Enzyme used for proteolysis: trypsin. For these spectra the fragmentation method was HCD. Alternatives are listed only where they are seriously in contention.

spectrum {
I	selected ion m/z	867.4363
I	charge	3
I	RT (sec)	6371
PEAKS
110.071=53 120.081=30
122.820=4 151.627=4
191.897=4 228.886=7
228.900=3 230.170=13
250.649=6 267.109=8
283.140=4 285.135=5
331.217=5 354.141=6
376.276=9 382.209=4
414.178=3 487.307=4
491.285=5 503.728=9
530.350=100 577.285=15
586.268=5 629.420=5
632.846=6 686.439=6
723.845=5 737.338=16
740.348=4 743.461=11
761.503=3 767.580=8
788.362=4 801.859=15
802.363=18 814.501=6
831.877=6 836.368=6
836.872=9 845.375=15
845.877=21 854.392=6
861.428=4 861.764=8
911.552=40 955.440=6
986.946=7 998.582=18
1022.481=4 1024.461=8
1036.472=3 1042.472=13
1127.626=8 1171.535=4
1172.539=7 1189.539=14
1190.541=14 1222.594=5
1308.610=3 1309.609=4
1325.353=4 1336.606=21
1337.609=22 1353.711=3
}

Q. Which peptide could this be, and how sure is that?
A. (tmt)-TMDYNTSFFHESPAGGVPGK(tmt)
Conf.: 99%

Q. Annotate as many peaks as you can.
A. 110.071: imm(H), 120.081: imm(F), 230.170: intact tag, 267.109: HE internal, 283.140: PAGG internal, 285.135: FH internal, 331.217: b1, 354.141: HES internal, 376.276: y1, 382.209: PAGGV internal, 414.178: FHE internal, 491.285: y9-NH3²⁺, 530.350: y3, 577.285: b3, 629.420: y4, 632.846: y11²⁺, 686.439: y5, 737.338: b10²⁺, 740.348: b4, 743.461: y6, 801.859: b11²⁺, 802.363: b11²⁺ iso1, 814.501: y7, 845.375: b12²⁺, 845.877: b12²⁺ iso1, 854.392: b5, 861.428: precursor-H2O³⁺, 861.764: precursor-NH3³⁺, 911.552: y8, 955.440: b6, 998.582: y9, 1024.461: b7-H2O, 1042.472: b7, 1127.626: y10, 1171.535: b8-H2O, 1189.539: b8, 1190.541: b8 iso1, 1308.610: a9, 1309.609: a9 iso1, 1336.606: b9, 1337.609: b9 iso1

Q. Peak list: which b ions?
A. b1, b3, b4, b5, b6, b7, b8, b9, b10, b11 and b12.

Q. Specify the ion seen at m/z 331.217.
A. The annotation at m/z 331.217 is b1, which stands for the first residue (T), charge 1+.